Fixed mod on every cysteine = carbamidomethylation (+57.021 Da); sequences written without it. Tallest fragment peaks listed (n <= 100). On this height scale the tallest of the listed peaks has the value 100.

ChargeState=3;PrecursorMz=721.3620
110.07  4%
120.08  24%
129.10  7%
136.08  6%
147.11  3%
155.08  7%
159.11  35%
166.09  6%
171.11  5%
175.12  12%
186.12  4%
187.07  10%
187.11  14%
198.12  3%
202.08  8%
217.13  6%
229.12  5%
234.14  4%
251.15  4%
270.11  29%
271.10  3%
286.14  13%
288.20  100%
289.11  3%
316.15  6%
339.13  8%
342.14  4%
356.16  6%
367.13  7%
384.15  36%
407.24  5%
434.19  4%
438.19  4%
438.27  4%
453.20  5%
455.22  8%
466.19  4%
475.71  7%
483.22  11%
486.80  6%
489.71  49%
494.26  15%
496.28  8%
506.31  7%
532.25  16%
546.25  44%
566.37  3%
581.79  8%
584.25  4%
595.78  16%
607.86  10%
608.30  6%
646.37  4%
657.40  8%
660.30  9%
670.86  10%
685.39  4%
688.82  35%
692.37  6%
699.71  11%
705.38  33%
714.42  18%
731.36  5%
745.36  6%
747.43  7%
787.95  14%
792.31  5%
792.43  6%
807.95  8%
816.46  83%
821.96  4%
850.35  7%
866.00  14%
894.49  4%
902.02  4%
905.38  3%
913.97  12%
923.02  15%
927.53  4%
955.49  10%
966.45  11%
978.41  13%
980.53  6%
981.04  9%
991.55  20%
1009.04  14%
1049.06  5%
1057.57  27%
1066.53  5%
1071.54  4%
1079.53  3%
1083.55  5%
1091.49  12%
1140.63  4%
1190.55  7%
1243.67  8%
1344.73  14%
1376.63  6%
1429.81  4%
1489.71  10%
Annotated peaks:
y1	147.11
y2	234.14
y4	494.26
y5	608.30
y7	792.43
y8	955.49
y9	1083.55
b2	251.15
b4	407.24
b5	506.31
b7	692.37
b9	966.45
b10	1079.53
y1-H2O	129.10
y9-NH3	1066.53
b11-NH3	1190.55
b11-NH3²⁺	595.78
imm(H)	110.07
imm(Y)	136.08
Assignment: HLGVVGECNIQYALNPYSK
P(correct): 0.90
Chemical formula: C96H148N26O29S; Calculated mass: 2161.0626 Da; Order taken from the database: H1-L2, G3-V4, G6-E7, C8-N9, A13-L14, P16-Y17
Likely interfering peptide: SVEMHHEQLVEGLPGDNVGFNVKNVSVKDIRR (5+, m/z 721.37): y1 175.12, b2 187.11, b3 316.15, b5 584.25, b7 850.35, b8 978.41, b9 1091.49, b12 1376.63, b13 1489.71

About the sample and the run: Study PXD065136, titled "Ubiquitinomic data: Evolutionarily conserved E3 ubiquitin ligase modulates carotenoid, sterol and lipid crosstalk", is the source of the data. Taxon: Phaffia rhodozyma. Conditions of this sample: strain: CBS 6938; material: cells; time: 12 h culture; extract: K-ε-GG ubiquitin remnant peptide enrichment. Digestion: trypsin. Data were collected with HCD fragmentation on Q Exactive HF-X.